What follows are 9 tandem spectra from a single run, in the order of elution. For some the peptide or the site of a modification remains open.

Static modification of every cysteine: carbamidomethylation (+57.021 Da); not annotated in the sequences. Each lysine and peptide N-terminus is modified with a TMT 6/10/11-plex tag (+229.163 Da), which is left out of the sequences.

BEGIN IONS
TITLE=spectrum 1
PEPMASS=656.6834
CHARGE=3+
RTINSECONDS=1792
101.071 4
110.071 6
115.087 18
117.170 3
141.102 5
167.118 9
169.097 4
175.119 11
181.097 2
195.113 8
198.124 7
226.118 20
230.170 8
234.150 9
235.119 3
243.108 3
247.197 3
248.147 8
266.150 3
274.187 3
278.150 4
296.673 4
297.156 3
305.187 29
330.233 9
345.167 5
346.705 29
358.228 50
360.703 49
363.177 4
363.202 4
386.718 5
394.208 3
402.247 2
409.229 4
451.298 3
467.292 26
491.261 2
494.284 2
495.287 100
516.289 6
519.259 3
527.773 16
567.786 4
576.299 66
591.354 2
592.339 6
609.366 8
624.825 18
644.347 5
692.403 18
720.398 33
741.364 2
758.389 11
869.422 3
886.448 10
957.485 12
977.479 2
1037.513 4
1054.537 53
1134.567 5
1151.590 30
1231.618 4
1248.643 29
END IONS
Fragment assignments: 101.071 is immonium Q, 110.071 is immonium H, 141.102 is int PA-CO, 167.118 is int PP-CO, 169.097 is int PA, 175.119 is y1, 195.113 is int PP, 198.124 is int PQ-CO, 226.118 is int PQ, 230.170 is whole tag, 235.119 is int HP, 243.108 is int QN, 248.147 is b2++, 266.150 is int PPA, 274.187 is y2, 296.673 is b3++, 297.156 is int PAQ, 330.233 is a1, 358.228 is b1, 360.703 is b4++, 363.177 is int HPQ, 363.202 is int PPPA, 394.208 is int PPAQ, 402.247 is y3, 409.229 is b5++, 467.292 is a2, 491.261 is int PPPAQ, 495.287 is b2, 516.289 is y4, 519.259 is y9-NH3++, 527.773 is y9++, 567.786 is y10-NH3++, 576.299 is y10++, 592.339 is b3, 624.825 is y11++, 644.347 is y5, 692.403 is a4, 720.398 is b4, 741.364 is y6-NH3, 758.389 is y6, 869.422 is y7-NH3, 886.448 is y7, 957.485 is y8, 1037.513 is y9-NH3, 1054.537 is y9, 1134.567 is y10-NH3, 1151.590 is y10, 1231.618 is y11-NH3, 1248.643 is y11
Match: QHPQPPPAQNQNQVR, probability 99%
Calculated monoisotopic mass: 1967.0288 Da
Precursor mass error: -0.2 ppm
Bonds covered: 14 of 14
Order taken from the database: none

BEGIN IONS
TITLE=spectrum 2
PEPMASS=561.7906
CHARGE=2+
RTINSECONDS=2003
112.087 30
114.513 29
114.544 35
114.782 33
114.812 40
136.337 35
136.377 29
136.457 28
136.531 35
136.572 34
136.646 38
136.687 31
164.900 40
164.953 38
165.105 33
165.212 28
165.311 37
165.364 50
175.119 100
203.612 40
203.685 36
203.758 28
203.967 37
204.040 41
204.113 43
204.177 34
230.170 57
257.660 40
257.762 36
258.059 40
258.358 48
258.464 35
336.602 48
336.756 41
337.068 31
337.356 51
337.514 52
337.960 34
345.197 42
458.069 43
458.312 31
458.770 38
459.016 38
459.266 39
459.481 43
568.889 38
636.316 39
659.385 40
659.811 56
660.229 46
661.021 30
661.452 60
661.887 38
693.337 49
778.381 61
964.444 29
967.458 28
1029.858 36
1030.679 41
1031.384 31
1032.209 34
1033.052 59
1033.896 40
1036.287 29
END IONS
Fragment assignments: 112.087 is immonium R-NH3, 175.119 is y1, 230.170 is whole tag, 345.197 is b1, 636.316 is b3, 693.337 is b4, 778.381 is y7
Match: DYQGPGTR, probability 90%
Calculated monoisotopic mass: 1121.5668 Da
Precursor mass error: -0.2 ppm
Bonds covered: 4 of 7
Order taken from the database: Y2-Q3, P5-T7

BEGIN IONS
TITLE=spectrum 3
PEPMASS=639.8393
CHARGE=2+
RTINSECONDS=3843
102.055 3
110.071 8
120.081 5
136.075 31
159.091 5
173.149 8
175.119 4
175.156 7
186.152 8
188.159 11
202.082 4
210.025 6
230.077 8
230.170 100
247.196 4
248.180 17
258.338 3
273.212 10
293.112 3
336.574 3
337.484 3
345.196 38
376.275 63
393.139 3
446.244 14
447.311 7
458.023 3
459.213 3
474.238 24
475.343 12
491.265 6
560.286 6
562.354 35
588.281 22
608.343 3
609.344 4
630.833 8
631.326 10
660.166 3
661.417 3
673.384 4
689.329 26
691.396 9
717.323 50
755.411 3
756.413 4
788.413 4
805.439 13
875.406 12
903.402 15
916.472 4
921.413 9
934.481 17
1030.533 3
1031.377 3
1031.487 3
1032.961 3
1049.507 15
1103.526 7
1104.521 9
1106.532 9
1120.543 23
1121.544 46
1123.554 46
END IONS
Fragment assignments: 102.055 is immonium E, 159.091 is immonium W, 230.170 is whole tag, 345.196 is b1, 376.275 is y1, 446.244 is a2, 474.238 is b2, 562.354 is y2, 630.833 is p-H2O++, 631.326 is p-NH3++, 689.329 is a5, 717.323 is b5, 788.413 is y5-NH3, 805.439 is y5, 875.406 is a6, 903.402 is b6, 916.472 is y6-H2O, 934.481 is y6
Match: DEEGGWK, probability 75% / anything else, probability 25%

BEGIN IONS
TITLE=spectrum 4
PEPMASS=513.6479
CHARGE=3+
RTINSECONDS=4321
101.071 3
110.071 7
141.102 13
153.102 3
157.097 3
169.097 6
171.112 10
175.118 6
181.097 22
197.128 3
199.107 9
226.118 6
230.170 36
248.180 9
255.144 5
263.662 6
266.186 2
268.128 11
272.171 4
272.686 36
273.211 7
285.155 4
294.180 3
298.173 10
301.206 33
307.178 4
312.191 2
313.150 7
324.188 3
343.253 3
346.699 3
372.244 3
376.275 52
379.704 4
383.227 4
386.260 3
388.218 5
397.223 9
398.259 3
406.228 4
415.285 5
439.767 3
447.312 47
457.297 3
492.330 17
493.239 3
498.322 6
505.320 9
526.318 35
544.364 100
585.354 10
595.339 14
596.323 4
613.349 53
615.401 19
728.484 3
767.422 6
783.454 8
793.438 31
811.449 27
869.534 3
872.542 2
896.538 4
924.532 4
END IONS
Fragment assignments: 101.071 is immonium Q, 141.102 is int AP-CO, 169.097 is int AP, 171.112 is int PT-CO, 181.097 is int PT-H2O, 199.107 is int PT, 226.118 is int PQ, 230.170 is whole tag, 272.686 is y3++, 273.211 is a1, 294.180 is int PTL-H2O, 301.206 is b1, 312.191 is int PTL, 313.150 is int PQS, 376.275 is y1, 383.227 is int PTLA, 398.259 is b2, 447.312 is y2, 498.322 is a3, 526.318 is b3, 544.364 is y3, 585.354 is a4, 595.339 is b4-H2O, 596.323 is b4-NH3, 613.349 is b4, 615.401 is y4, 728.484 is y5, 783.454 is a6, 793.438 is b6-H2O, 811.449 is b6, 896.538 is a7, 924.532 is b7
Match: APQSPTLAPAK, probability 99%
Calculated monoisotopic mass: 1537.9234 Da
Precursor mass error: -1.0 ppm
Bonds covered: 9 of 10
Order taken from the database: P5-T6

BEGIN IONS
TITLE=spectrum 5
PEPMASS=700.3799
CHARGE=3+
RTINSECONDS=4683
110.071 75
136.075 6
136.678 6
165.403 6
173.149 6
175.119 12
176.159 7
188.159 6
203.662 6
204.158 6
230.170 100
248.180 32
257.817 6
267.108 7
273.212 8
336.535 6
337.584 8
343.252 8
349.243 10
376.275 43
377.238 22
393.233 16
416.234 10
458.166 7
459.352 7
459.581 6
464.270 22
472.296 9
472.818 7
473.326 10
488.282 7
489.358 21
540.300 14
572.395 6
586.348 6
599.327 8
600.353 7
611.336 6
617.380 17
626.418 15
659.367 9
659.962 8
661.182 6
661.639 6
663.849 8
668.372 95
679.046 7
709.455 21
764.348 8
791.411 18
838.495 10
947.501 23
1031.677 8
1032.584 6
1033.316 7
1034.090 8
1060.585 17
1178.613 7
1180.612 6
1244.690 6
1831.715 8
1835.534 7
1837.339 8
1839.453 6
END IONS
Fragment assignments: 110.071 is immonium H, 136.075 is immonium Y, 230.170 is whole tag, 376.275 is y1, 393.233 is b1, 464.270 is b2, 489.358 is y2, 599.327 is b9++, 626.418 is y3, 663.849 is b10++, 679.046 is p-CH4SO+++, 709.455 is y4-CH4SO, 791.411 is b5, 838.495 is y5-CH4SO, 947.501 is b7, 1032.584 is a8, 1060.585 is b8
Match: YAPTEVGLHEM(+15.99)HIK, probability 99%
Calculated monoisotopic mass: 2098.1287 Da
Precursor mass error: -5.2 ppm
Bonds covered: 10 of 13
Order taken from the database: P3-E5, V6-G7

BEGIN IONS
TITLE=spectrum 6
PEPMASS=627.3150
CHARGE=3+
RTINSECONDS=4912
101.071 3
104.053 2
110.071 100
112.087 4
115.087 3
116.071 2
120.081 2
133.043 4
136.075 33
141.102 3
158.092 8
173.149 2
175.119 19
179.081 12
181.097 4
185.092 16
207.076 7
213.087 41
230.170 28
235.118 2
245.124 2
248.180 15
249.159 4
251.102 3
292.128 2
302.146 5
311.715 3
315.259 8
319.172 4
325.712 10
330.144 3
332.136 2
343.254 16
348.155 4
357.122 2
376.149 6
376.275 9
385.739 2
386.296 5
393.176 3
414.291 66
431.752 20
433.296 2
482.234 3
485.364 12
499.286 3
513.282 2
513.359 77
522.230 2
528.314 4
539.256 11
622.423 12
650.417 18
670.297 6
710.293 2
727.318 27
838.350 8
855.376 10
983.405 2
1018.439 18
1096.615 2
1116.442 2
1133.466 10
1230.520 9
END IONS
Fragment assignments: 101.071 is immonium Q, 104.053 is immonium M, 110.071 is immonium H, 112.087 is immonium R-NH3, 136.075 is immonium Y, 158.092 is y1-NH3, 175.119 is y1, 185.092 is int PD-CO, 213.087 is int PD, 230.170 is whole tag, 235.118 is int HP, 245.124 is y2-NH3, 292.128 is int YQ, 302.146 is y3-NH3, 315.259 is a1, 319.172 is y3, 325.712 is b4++, 343.254 is b1, 376.149 is int PDY, 386.296 is a2, 414.291 is b2, 431.752 is b6++, 482.234 is y4, 485.364 is a3, 513.282 is b7++, 513.359 is b3, 522.230 is y5-NH3, 539.256 is y5, 622.423 is a4, 650.417 is b4, 670.297 is y6, 710.293 is y7-NH3, 727.318 is y7, 838.350 is y8-NH3, 855.376 is y8, 1018.439 is y9, 1116.442 is y10-NH3, 1133.466 is y10, 1230.520 is y11
Match: IAVHPDYQGMGYGSR, probability 99%
Calculated monoisotopic mass: 1878.9250 Da
Precursor mass error: -0.9 ppm
Bonds covered: 13 of 14
Order taken from the database: G13-S14

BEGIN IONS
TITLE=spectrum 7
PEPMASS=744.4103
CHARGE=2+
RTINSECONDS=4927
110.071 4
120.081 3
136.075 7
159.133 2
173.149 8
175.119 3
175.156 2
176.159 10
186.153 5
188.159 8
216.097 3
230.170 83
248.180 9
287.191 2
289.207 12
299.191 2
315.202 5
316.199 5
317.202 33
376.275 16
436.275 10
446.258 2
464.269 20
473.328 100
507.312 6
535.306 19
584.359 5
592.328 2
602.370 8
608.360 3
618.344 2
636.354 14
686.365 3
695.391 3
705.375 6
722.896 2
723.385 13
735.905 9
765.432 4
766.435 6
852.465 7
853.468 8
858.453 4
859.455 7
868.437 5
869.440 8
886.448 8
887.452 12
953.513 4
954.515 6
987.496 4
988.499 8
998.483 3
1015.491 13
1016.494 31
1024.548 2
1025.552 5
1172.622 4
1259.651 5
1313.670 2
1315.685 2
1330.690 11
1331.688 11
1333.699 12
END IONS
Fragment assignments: 120.081 is immonium F, 136.075 is immonium Y, 230.170 is whole tag, 289.207 is a1, 317.202 is b1, 376.275 is y1, 436.275 is a2, 446.258 is b2-H2O, 464.269 is b2, 473.328 is y2, 507.312 is a3, 535.306 is b3, 584.359 is y3-H2O, 602.370 is y3, 608.360 is a4, 618.344 is b4-H2O, 636.354 is b4, 695.391 is a5, 705.375 is b5-H2O, 723.385 is b5, 765.432 is y4, 852.465 is y5, 858.453 is a6, 868.437 is b6-H2O, 886.448 is b6, 953.513 is y6, 987.496 is a7, 1015.491 is b7, 1024.548 is y7
Match: SFATSYEPK, probability 99%
Calculated monoisotopic mass: 1486.8073 Da
Precursor mass error: -0.9 ppm
Bonds covered: 8 of 8
Order taken from the database: none

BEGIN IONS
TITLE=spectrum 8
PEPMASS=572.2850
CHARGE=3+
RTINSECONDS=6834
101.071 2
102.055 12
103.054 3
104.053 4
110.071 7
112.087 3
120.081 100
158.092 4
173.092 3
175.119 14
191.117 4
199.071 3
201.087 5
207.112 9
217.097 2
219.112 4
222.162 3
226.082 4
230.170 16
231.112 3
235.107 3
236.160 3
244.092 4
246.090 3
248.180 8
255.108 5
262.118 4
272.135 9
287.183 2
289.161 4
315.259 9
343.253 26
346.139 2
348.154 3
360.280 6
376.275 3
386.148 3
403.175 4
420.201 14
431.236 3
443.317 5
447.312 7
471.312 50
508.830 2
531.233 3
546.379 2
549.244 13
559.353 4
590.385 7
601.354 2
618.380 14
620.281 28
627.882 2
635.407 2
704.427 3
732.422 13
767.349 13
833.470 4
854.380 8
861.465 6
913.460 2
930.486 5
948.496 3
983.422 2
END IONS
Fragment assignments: 101.071 is immonium Q, 102.055 is immonium E, 104.053 is immonium M, 112.087 is immonium R-NH3, 120.081 is immonium F, 158.092 is y1-NH3, 173.092 is int AE-CO, 175.119 is y1, 191.117 is int FA-CO, 201.087 is int AE, 207.112 is int SF-CO, 217.097 is int SF-H2O, 219.112 is int FA, 226.082 is int NE-H2O, 230.170 is whole tag, 235.107 is int SF, 244.092 is int NE, 246.090 is int MN, 262.118 is int FN, 272.135 is y2-NH3, 289.161 is y2, 315.259 is a1, 343.253 is b1, 348.154 is int FAE, 403.175 is y3-NH3, 420.201 is y3, 443.317 is a2, 471.312 is b2, 531.233 is y4-H2O, 549.244 is y4, 590.385 is a3, 601.354 is b3-NH3, 618.380 is b3, 620.281 is y5, 704.427 is a4, 732.422 is b4, 767.349 is y6, 833.470 is a5, 854.380 is y7, 861.465 is b5, 930.486 is b6-H2O, 948.496 is b6, 983.422 is y8
Match: IQFNESFAEMNR, probability 99%
Calculated monoisotopic mass: 1713.8347 Da
Precursor mass error: -0.9 ppm
Bonds covered: 11 of 11
Order taken from the database: none

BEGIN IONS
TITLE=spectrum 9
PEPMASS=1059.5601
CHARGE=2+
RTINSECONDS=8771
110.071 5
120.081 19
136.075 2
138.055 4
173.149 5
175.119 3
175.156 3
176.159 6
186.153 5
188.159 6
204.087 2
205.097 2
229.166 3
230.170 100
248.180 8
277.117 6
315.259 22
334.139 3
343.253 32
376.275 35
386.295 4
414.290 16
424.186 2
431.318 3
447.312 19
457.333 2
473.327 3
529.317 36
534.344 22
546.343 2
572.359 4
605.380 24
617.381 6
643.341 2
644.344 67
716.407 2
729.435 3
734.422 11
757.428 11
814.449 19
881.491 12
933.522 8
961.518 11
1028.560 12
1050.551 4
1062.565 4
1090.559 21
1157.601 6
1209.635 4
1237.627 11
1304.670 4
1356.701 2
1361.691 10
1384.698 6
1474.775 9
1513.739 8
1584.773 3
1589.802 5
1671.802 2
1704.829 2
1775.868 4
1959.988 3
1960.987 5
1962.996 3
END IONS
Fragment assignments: 120.081 is immonium F, 205.097 is int GF, 230.170 is whole tag, 277.117 is int FE, 315.259 is a1, 334.139 is int GFE, 343.253 is b1, 376.275 is y1, 386.295 is a2, 414.290 is b2, 424.186 is int FEF, 447.312 is y2, 529.317 is b3, 534.344 is y3, 605.380 is y4, 644.344 is b4, 716.407 is y5-H2O, 729.435 is a5, 734.422 is y5, 757.428 is b5, 814.449 is b6, 881.491 is y6, 933.522 is a7, 961.518 is b7, 1028.560 is y7, 1050.551 is p-H2O++, 1062.565 is a8, 1090.559 is b8, 1157.601 is y8, 1209.635 is a9, 1237.627 is b9, 1304.670 is y9, 1356.701 is a10, 1361.691 is y10, 1384.698 is b10, 1474.775 is y11, 1513.739 is b11, 1584.773 is b12, 1589.802 is y12, 1671.802 is b13, 1704.829 is y13, 1775.868 is y14
Match: LADDLGFEFFEASAK, probability 99%
Calculated monoisotopic mass: 2117.1087 Da
Precursor mass error: -1.4 ppm
Bonds covered: 14 of 14
Order taken from the database: none

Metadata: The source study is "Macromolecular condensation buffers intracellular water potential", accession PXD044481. The sample analysed here came from Mus musculus. Conditions of this sample: material: primary lung fibroblasts; tmt channels: control, hypoosmotic, hyperosmotic, low temperature, high temperature (duplicates) mixed in one run. Proteins were digested with trypsin. Spectra were recorded on Q Exactive using HCD fragmentation.